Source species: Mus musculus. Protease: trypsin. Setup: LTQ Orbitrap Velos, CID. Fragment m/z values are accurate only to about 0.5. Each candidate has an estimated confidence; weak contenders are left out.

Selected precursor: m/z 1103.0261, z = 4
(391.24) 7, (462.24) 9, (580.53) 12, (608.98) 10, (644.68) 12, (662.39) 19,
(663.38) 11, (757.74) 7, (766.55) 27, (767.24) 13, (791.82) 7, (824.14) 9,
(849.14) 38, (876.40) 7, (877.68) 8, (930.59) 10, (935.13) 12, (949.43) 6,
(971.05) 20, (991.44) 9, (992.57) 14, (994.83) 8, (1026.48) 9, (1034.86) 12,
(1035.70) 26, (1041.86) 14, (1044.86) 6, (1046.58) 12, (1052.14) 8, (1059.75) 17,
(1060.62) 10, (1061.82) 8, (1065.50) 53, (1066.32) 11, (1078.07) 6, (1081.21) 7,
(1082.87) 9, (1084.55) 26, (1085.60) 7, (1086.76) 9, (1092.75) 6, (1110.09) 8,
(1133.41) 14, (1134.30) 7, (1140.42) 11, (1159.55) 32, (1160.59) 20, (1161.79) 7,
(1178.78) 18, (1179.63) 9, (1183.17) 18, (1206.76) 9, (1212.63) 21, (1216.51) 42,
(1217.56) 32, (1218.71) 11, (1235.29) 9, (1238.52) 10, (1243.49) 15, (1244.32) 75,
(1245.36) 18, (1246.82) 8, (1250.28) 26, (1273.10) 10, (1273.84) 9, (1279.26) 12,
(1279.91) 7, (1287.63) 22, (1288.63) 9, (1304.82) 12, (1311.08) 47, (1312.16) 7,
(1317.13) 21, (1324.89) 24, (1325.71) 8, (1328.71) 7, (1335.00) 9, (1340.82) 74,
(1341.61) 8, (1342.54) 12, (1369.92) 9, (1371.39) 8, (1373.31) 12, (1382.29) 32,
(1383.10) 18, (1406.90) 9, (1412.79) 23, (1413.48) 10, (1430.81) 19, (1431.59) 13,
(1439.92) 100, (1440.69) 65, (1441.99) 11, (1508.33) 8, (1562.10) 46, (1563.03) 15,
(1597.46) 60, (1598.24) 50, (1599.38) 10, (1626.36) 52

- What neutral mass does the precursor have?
  Multiplying (m/z − 1.00728) by 4 gives a neutral mass of 4408.075 Da.

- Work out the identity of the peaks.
  b21++ at 1439.92, b24++ at 1597.46, b23++ at 1562.10, y12 at 1216.51, b10++ at 849.14, y11 at 1159.55, b20++ at 1382.29, y12 13C at 1217.56, y15++ at 766.55, b19++ at 1324.89, y13 at 1287.63, y11 13C at 1160.59, y6 at 662.39, b21-H2O++ at 1430.81, b17++ at 1178.78, b18++ at 1243.49, b12++ at 935.13, y11++ at 580.53, b20-H2O++ at 1373.31, y6 13C at 663.38, y12++ at 608.98, y9 at 991.44, y13 13C at 1288.63, y4 at 462.24, b11++ at 877.68, y8 at 876.40, y3 at 391.24, y25++ at 1328.71, b6 at 949.43, b15++ at 1092.75

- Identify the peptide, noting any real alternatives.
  {"(+229.16)-SVYLQEFQDK(+229.16)GDAEDGDEYDDPFAGPADTISLASER": "99%"}